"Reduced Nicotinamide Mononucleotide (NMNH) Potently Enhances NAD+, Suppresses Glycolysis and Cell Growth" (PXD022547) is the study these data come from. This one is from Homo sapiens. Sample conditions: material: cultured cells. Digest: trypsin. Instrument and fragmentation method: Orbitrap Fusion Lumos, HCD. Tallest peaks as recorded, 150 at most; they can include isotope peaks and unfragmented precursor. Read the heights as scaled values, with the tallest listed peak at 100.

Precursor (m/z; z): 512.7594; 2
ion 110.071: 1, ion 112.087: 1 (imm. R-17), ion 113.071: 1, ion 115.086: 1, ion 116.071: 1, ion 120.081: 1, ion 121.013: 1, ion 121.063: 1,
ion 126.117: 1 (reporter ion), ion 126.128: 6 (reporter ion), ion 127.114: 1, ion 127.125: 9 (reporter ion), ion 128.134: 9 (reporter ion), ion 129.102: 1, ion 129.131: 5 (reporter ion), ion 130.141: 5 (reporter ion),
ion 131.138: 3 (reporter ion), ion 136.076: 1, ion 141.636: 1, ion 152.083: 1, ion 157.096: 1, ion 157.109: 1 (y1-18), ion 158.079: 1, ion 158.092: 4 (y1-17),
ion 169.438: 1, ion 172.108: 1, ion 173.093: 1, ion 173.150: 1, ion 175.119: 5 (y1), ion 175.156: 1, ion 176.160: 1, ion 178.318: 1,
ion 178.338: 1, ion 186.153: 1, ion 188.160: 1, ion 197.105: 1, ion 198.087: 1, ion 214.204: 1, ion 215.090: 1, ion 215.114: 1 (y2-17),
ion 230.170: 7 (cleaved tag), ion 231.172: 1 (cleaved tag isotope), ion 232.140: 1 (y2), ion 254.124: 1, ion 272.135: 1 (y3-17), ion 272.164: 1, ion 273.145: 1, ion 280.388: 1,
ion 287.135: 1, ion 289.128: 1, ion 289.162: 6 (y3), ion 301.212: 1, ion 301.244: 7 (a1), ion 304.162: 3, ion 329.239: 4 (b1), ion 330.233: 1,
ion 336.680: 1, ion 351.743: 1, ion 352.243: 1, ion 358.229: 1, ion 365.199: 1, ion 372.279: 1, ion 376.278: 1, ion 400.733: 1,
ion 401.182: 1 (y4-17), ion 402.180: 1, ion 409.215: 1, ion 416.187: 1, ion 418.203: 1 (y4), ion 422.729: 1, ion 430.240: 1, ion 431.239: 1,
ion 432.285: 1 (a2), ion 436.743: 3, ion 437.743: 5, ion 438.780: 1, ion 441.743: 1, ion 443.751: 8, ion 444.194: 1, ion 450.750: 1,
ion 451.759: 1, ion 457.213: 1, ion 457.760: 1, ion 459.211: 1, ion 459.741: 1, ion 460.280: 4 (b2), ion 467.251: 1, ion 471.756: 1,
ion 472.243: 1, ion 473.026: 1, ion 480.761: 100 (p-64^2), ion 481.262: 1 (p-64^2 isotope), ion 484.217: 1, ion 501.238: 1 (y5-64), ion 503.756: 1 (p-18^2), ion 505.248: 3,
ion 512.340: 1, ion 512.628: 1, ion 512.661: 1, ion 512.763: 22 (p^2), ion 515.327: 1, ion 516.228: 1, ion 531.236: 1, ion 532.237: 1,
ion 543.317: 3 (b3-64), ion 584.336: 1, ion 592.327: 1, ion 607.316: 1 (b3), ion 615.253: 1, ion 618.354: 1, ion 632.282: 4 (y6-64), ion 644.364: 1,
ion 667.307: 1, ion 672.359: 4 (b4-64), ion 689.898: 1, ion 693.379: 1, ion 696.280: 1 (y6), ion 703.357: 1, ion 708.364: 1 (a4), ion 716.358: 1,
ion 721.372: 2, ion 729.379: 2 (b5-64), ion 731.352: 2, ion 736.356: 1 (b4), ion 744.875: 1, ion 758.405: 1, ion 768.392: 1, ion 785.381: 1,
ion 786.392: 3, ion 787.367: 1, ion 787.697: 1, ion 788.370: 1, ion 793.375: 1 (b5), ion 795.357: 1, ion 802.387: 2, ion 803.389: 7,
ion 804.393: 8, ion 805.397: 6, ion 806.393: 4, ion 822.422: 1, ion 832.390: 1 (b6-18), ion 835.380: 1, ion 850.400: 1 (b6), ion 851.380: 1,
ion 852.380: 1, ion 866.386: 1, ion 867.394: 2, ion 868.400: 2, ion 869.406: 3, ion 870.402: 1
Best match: (tmt)-VMM(ox)EGGR - 0.95
Calculated mass: 1023.5044 Da | Mass error: -0.2 ppm | Bonds covered: 6 of 6 | Precursor neutral mass: 1023.504 Da